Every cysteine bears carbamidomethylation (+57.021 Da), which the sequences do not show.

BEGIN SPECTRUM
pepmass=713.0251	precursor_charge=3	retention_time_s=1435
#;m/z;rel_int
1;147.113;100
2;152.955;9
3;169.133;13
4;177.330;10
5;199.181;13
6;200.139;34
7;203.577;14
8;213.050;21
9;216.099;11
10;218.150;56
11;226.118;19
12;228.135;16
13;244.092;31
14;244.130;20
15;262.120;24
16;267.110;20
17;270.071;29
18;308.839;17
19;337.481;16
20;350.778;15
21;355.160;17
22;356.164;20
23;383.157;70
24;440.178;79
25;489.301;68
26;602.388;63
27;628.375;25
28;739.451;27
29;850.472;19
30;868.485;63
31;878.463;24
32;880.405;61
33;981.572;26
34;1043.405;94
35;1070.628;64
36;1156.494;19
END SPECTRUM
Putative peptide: DN[-17.0265]GIGMDKNDLIEHLGTIAK
Certainty: 70%
Peak labels:
147.113 y1
200.139 y2-H2O
213.050 b2
218.150 y2
228.135 int(GIG)
244.130 int(DK)
267.110 int(EH)
270.071 b3
355.160 a4
383.157 b4
440.178 b5
489.301 y5
602.388 y6
739.451 y7
850.472 y8-H2O
868.485 y8
981.572 y9
1043.405 b10
1156.494 b11

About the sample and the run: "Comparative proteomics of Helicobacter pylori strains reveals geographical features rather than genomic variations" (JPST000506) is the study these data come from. The sample: organism: Helicobacter pylori. The proteins underwent trypsin digestion.